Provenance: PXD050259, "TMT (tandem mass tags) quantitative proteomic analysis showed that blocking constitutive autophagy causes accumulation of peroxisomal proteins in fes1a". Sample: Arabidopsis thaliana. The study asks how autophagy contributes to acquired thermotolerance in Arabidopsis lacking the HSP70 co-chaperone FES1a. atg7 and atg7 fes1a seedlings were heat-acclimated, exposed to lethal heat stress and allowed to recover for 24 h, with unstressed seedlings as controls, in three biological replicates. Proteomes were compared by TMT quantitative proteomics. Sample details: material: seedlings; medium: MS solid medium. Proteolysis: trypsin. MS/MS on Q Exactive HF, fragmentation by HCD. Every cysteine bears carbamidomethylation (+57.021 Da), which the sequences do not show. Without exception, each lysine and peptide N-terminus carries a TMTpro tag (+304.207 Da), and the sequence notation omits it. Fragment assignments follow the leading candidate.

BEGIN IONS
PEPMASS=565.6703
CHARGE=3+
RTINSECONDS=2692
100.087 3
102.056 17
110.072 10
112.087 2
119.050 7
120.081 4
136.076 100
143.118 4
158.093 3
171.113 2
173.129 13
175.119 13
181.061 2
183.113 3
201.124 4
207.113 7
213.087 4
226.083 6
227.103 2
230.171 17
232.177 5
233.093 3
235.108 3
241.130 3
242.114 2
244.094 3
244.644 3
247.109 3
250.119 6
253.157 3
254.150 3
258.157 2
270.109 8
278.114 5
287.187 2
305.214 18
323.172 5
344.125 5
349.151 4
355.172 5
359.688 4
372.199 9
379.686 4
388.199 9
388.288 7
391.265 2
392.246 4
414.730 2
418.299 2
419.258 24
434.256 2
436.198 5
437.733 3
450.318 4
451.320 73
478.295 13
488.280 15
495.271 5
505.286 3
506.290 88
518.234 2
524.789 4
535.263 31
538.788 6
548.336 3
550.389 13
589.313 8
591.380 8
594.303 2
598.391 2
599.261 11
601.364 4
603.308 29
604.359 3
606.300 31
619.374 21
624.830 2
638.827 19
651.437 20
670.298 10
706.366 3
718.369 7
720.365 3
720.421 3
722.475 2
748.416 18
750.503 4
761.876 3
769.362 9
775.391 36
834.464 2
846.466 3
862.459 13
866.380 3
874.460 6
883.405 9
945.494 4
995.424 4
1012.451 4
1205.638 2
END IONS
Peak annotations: 451.320 is y1, 550.389 is y2, 651.437 is y3, 750.503 is y4, 392.246 is b1, 506.290 is b2, 718.369 is b4, 775.391 is b5, 874.460 is b6, 945.494 is b7, 488.280 is b2-18, 478.295 is a2, 846.466 is a6, 270.109 is internal PDG, 305.214 is tag ion
Ranking: {"SNPDGVAVTVK": "99%"}
PTMs: only the fixed ones; Chemical formula: C62[13C]14H129N15[15N]4O23; Calculated monoisotopic mass: 1693.9860 Da; Share of listed intensity explained: 33%; Bonds covered: 9 of 10; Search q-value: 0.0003
Probable co-eluting peptide: NSLENYAYNM(+15.99)R (3+), giving 175.119 is y1, 436.198 is y3, 599.261 is y4, 619.374 is b3, 670.298 is y5, 748.416 is b4, 862.459 is b5